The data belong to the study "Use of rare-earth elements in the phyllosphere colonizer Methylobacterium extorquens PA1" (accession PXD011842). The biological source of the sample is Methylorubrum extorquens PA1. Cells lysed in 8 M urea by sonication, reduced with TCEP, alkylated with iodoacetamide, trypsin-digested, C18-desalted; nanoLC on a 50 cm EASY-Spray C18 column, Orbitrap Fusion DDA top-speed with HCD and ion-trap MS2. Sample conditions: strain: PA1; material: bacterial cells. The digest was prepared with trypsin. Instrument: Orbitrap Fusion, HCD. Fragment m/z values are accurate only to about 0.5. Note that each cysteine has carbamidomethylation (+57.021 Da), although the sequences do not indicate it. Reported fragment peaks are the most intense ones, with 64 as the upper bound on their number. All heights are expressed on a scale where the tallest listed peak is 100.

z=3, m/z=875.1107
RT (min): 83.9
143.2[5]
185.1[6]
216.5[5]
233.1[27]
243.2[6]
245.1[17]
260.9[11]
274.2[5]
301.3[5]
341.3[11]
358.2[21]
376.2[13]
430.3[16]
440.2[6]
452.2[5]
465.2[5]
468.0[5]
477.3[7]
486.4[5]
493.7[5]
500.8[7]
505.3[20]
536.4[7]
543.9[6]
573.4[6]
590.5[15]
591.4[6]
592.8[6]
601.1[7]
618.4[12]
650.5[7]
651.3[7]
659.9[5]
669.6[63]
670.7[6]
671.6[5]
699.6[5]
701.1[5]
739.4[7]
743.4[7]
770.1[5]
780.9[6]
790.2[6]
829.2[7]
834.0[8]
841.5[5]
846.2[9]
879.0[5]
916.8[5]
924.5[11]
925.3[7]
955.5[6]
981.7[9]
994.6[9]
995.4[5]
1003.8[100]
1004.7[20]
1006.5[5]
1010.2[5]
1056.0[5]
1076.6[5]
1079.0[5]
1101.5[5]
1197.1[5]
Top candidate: FIDELPPQAVDVVEAPAHFSAGASR, 99%
PTMs: none | Calculated monoisotopic mass: 2622.3078 Da | Share of listed intensity explained: 49% | Cleavages seen: 5 of 24 | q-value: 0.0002 | Observed mass: 2622.310 Da
Fragment matches: {"233.1": "a2", "243.2": "b2-H2O", "245.1": "y2-NH3", "358.2": "b3-H2O or b6++", "376.2": "b3", "505.3": "b4", "590.5": "a5", "601.1": "y12++", "618.4": "b5", "650.5": "y13++", "669.6": "y20+++", "994.6": "y20-H2O++ or b9-NH3", "1003.8": "y20++"}